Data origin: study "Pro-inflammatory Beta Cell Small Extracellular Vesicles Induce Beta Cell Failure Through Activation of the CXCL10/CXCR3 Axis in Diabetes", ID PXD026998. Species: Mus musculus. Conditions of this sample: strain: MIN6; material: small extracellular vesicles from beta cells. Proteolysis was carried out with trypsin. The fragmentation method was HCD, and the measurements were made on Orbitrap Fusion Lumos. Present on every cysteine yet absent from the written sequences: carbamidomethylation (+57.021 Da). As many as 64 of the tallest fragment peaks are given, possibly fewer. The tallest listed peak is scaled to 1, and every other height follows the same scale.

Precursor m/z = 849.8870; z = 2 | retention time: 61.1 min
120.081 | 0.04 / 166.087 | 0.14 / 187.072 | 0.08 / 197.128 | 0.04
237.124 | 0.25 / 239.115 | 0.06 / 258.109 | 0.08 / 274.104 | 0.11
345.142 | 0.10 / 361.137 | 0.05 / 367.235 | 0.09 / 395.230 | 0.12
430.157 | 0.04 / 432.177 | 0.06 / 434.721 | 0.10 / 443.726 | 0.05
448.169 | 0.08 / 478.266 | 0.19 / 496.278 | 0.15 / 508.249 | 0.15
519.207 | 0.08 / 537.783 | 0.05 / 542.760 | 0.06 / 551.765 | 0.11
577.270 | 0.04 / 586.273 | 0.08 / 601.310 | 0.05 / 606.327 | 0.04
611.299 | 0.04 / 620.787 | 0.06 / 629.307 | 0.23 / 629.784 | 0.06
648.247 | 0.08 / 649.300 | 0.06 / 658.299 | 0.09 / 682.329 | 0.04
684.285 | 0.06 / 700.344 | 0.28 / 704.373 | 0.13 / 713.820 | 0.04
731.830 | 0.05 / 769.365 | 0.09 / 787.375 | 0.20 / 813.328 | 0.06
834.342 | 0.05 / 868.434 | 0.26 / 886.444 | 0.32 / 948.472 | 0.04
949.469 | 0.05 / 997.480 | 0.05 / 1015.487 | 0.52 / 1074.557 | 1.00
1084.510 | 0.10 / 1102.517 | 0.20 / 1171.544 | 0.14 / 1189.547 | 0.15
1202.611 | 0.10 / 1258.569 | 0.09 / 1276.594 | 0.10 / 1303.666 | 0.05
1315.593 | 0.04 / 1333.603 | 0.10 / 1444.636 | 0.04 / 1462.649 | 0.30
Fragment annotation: y1 (166.09), y2 (237.12), y7 (684.29), y8 (813.33), b2 (239.12), b6 (629.31), b7 (700.34), b8 (787.38), b9 (886.44), b9^2 (443.73), b10 (1015.49), b10^2 (508.25), b11 (1102.52), b11^2 (551.77), b12 (1189.55), b13 (1276.59), b14 (1333.60), b15 (1462.65), b15^2 (731.83), b6-18 (611.30), b7-18 (682.33), b8-18 (769.37), b9-18 (868.43), b9-18^2 (434.72), b10-18 (997.48), b11-18 (1084.51), b11-18^2 (542.76), b12-18 (1171.54), b12-18^2 (586.27), b13-18 (1258.57), b14-18 (1315.59), b14-18^2 (658.30), b15-18 (1444.64), a6 (601.31), GE internal (187.07), GEA internal (258.11), SGE internal (274.10), SGEA internal (345.14), SSGE internal (361.14), F immonium (120.08)
Proposed peptide: HTFSGVASVESSSGEAF (high)
PTMs: none
Calculated monoisotopic mass: 1697.7533 Da
Precursor error: +3.6 ppm
Matched intensity: 65%
Cleavages seen: 12 of 16
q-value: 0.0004
From protein: Alpha-2-HS-glycoprotein (AHSG, P12763)
Protein's organism: Bos taurus
Termini: one end was not made by the enzyme